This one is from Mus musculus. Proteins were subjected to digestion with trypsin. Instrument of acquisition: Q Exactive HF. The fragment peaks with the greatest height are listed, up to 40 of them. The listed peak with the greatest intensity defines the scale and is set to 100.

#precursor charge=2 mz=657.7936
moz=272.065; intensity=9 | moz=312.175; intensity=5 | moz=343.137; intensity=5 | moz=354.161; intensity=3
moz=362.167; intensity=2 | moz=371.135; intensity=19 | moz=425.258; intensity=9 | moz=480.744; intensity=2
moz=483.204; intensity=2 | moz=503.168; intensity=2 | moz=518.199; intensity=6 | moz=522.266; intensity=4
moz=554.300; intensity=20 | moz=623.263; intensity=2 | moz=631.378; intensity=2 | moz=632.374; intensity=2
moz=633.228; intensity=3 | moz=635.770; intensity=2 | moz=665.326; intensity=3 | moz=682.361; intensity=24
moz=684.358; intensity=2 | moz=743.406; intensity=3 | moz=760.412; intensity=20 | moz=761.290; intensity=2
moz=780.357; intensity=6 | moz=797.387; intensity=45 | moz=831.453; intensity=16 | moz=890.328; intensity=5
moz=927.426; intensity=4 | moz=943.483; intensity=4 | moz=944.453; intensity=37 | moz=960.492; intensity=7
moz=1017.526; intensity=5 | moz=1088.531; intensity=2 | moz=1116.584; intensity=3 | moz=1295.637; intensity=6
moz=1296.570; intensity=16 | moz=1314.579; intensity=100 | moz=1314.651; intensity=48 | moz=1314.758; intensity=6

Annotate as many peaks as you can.
1314.579: prec, 797.387: y6, 944.453: y7, 682.361: y5, 554.300: y4, 371.135: b3, 425.258: y3, 272.065: b2, 518.199: b4, 780.357: y6-NH3, 890.328: b7, 312.175: y2, 343.137: a3, 522.266: y8(2+), 927.426: y7-NH3, 633.228: b5, 665.326: y5-NH3, 761.290: b6, 362.167: internal-VFD

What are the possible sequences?
[-17.0265]-QC[+57.0215]VFDQELHR, 0.99

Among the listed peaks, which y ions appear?
y2, y3, y4, y5, y6, y7 and y8.

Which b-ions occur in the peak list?
b2, b3, b4, b5, b6 and b7.

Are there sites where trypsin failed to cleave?
Zero.